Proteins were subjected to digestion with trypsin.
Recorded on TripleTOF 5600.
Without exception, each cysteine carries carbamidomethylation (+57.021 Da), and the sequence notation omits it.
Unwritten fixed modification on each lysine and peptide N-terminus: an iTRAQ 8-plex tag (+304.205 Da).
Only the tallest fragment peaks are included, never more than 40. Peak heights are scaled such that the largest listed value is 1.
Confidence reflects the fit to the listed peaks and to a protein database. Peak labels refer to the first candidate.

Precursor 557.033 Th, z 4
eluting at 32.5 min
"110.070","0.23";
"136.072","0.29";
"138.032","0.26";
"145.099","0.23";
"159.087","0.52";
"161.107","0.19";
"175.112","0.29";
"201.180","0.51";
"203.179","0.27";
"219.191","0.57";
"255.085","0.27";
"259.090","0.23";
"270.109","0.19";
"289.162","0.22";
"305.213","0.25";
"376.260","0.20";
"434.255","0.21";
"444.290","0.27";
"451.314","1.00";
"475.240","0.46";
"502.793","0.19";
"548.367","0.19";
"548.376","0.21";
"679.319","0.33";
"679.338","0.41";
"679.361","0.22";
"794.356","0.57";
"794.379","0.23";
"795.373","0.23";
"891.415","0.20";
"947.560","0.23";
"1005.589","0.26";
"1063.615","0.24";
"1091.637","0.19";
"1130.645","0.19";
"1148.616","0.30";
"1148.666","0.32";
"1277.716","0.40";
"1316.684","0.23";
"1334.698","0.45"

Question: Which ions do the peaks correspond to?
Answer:
- 289.162: y(2)+
- 475.240: y(3)+
- 794.356: y(6)+
- 891.415: y(7)+
- 947.560: b(5)+
- 502.793: b(6)++
- 1334.698: b(10)+
- 1316.684: b(10)-H2O+
- 270.109: GPN(deam) internal
- 305.213: tag ion

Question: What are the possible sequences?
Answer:
- RLPFEGSGEGPN(deam)GFWNR: high

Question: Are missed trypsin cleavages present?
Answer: n = 1; after R1.

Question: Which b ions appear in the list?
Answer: b5, b6 and b10.